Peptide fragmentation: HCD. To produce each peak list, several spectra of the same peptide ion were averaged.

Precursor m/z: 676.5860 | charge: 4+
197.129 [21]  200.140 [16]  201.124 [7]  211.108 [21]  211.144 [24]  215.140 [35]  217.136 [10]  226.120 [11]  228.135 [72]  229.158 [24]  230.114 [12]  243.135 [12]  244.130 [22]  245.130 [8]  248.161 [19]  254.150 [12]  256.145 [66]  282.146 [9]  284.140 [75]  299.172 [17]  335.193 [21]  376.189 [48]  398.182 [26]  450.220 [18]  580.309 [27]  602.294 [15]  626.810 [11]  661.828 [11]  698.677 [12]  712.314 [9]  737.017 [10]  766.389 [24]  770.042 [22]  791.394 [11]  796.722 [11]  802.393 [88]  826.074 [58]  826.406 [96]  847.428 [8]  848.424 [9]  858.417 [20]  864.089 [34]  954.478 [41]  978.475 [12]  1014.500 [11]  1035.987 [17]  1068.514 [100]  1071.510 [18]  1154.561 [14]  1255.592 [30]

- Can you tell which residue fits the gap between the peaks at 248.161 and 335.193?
  The spacing comes out at 87.032. That corresponds to serine (S), residue mass 87.032.

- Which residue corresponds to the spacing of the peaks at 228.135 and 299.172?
  Subtraction gives 71.037, which matches the residue mass of alanine (A) (71.037).

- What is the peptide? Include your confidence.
  LNAPVDEQGRTRPDLSEIFDDSTK (confidence 0.99)

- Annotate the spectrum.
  {"248.16": "y2", "335.19": "y3", "450.22": "y4", "712.31": "y6", "1154.56": "y10", "698.68": "y18+++", "737.02": "y19+++", "770.04": "y20+++", "802.39": "y21+++", "826.07": "y22+++", "864.09": "y23+++", "228.14": "b2", "299.17": "b3", "211.11": "b2-NH3", "282.15": "b3-NH3", "766.39": "b14-H2O++", "200.14": "a2", "376.19": "internal IFD", "826.41": "y22+++ M+1"}